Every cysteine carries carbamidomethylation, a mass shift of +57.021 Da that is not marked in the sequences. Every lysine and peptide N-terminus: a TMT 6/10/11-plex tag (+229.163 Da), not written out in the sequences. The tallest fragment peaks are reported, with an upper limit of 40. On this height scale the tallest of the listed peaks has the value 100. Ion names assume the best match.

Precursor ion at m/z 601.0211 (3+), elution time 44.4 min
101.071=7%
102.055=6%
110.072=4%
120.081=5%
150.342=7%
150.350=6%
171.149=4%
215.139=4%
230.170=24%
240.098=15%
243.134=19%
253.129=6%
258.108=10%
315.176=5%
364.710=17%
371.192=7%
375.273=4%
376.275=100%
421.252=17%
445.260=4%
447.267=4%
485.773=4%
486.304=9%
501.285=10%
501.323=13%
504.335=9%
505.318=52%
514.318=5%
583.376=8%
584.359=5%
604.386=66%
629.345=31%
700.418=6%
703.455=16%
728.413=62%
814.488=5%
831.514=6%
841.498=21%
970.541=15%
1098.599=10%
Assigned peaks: {"376.275": "y1+ +K", "505.318": "y2+ +E", "604.386": "y3+ +V", "703.455": "y4+ +V", "831.514": "y5+ +Q", "501.285": "b3+ +VGD", "629.345": "b4+ +Q", "728.413": "b5+ +V", "841.498": "b6+ +L", "970.541": "b7+ +E", "1098.599": "b8+ +Q", "814.488": "y5-NH3+", "700.418": "a5+", "215.139": "internal-LE-CO", "240.098": "internal-EQ-H2O", "243.134": "internal-LE", "258.108": "internal-EQ", "371.192": "internal-LEQ", "101.071": "imm Q", "102.055": "imm E", "230.170": "cleaved tag"}
Suggested sequence: VGDQVLEQVVEK
Conf.: high
Error: +0.9 ppm
Explained intensity: 78%
Cleavages seen: 9 of 11
Taxon: Oceanidesulfovibrio marinus
Precursor neutral mass: 1800.041 Da
Order not fixed by the main ion series: V1-D3

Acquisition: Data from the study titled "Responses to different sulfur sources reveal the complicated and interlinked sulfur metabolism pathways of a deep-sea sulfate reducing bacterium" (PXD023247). This sample is of Oceanidesulfovibrio marinus origin. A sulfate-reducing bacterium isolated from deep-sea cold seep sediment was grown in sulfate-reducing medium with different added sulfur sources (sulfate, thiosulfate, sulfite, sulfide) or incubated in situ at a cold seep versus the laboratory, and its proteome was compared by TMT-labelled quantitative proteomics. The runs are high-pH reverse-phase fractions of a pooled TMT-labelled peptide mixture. Conditions of this sample: run type: fraction series; strain: CS1; material: cells. Protease for the digest: trypsin. The instrument in this experiment was Q Exactive Plus; ions were fragmented by HCD.